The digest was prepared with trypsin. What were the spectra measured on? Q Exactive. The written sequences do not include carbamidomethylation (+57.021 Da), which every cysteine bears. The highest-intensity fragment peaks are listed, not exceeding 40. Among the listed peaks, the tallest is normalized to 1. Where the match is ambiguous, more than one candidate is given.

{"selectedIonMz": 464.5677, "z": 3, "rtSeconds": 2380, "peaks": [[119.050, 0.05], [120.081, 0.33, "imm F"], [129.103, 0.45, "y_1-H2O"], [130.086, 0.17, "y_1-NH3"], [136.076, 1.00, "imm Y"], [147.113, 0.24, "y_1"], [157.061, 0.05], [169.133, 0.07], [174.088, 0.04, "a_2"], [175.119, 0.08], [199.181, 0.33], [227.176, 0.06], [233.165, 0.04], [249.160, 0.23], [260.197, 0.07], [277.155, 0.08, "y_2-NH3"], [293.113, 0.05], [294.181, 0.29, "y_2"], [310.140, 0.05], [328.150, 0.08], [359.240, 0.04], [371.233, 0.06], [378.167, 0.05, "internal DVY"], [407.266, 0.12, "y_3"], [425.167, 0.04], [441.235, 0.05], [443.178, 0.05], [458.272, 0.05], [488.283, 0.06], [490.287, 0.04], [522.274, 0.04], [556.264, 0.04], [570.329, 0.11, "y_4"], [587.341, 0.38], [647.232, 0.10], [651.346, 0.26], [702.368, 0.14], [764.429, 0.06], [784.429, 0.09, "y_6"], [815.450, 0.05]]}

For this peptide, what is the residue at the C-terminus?
K, that is, lysine.

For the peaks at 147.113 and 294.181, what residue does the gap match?
Gap: 147.068 | Match: phenylalanine (F) | Residue mass: 147.068

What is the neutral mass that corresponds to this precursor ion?
1390.681 Da, found by subtracting 1.00728 from the m/z and multiplying the difference by 3.

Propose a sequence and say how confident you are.
NSDYKDVYLFK
Match confidence: 99%
Other candidates: none
Apparently also in the isolation window: LLDPTELK (2+, m/z 464.77): 227.176 is b_2 | 260.197 is y_2 | 490.287 is y_4 | 587.341 is y_5 | 702.368 is y_6 | 815.450 is y_7